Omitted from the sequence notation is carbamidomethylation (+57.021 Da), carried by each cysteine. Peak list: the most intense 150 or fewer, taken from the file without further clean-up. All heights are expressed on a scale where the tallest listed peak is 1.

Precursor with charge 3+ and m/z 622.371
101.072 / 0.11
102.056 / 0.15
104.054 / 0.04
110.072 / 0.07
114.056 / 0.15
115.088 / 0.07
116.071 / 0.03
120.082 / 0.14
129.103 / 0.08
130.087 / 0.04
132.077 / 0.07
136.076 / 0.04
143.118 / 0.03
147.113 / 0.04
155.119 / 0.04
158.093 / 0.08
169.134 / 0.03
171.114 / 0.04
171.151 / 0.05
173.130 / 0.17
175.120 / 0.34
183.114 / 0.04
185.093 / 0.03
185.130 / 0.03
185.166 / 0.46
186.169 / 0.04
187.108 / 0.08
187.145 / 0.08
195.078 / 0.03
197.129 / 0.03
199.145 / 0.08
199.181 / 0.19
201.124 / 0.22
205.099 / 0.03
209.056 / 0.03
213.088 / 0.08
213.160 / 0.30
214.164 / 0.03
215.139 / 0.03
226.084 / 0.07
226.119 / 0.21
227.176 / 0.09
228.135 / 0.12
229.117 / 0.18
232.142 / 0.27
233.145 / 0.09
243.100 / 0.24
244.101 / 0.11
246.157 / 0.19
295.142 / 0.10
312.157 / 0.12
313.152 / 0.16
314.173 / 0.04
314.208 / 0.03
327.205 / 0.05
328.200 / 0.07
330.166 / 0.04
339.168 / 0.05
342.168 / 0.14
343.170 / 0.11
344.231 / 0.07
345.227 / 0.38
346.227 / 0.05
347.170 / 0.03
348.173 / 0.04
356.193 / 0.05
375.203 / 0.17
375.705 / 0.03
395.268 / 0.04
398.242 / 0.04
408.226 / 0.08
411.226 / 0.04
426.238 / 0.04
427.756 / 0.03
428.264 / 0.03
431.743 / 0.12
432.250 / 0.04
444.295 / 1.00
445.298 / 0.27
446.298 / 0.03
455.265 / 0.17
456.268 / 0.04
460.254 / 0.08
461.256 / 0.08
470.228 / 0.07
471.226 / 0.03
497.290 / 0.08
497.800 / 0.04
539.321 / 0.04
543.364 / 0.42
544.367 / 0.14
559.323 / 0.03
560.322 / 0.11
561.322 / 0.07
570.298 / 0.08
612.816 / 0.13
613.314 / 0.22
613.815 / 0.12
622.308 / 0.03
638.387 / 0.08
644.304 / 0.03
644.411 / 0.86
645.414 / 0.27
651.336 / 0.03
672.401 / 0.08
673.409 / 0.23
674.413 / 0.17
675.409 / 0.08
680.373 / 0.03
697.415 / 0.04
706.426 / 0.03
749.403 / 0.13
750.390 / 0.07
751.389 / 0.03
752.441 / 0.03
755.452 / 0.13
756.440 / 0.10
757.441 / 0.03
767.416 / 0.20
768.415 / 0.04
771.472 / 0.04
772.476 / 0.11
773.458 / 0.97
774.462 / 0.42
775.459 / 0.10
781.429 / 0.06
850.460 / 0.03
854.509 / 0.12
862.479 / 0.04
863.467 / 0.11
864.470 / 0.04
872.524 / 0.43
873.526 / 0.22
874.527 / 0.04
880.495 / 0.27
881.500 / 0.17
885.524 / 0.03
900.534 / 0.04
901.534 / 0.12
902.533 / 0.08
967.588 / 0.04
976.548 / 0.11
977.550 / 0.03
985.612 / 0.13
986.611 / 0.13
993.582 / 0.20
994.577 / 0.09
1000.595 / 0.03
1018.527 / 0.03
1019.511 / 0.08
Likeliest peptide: VLNQPQSLLVETVVVAR
Chance of being right: 99%
Mods: none
Chemical formula: C83H145N23O25
Theoretical neutral mass: 1864.0782 Da
Species: Homo sapiens
Observed mass: 1864.091 Da
Residues whose order the peaks leave open: V1-L2, P5-Q6
Assigned peaks:
y1	175.120
y2	246.157
y3	345.227
y4	444.295
y5	543.364
y6	644.411
y7	773.458
y8	872.524
y9	985.612
b2	213.160
b3	327.205
b4	455.265
b6	680.373
b7	767.416
b8	880.495
b9	993.582
y1-17	158.093
y3-17	328.200
y7-18	755.452
y8-18	854.509
y8-18^2	427.756
y13-17^2	697.415
b7-18	749.403
b7-17	750.390
b8-18	862.479
b8-17	863.467
b9-17	976.548
a2	185.166
internal VA-28	143.118
internal VA	171.114
internal VV-28	171.151
internal SL-28	173.130
internal SL-18	183.114
internal VV	199.145
internal LL-28	199.181
internal SL	201.124
internal QP	226.119
internal LL	227.176
internal LN	228.135
internal PQS-18	295.142
internal VET-18	312.157
internal PQS	313.152
internal SLL	314.208
internal VET	330.166
internal LNQ	356.193
internal PQSL	426.238
internal PQSLL	539.321
internal PQSLLV	638.387
immonium Q	101.072
immonium E	102.056
a2 M+1	186.169
b2 M+1	214.164
y3 M+1	346.227
y4 M+1	445.298
y4 M+2	446.298
b4 M+1	456.268
y5 M+1	544.367
y6 M+1	645.414
b7-17 M+1	751.389
b7 M+1	768.415
y7 M+1	774.462
y7 M+2	775.459
b8-17 M+1	864.470
y8 M+1	873.526
y8 M+2	874.527
b8 M+1	881.500
b9-17 M+1	977.550
y9 M+1	986.611
b9 M+1	994.577

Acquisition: The sample originates from Homo sapiens. Sample details: method: Q Exactive, LC-MS/MS. Protein digestion was performed with trypsin. These are HCD spectra.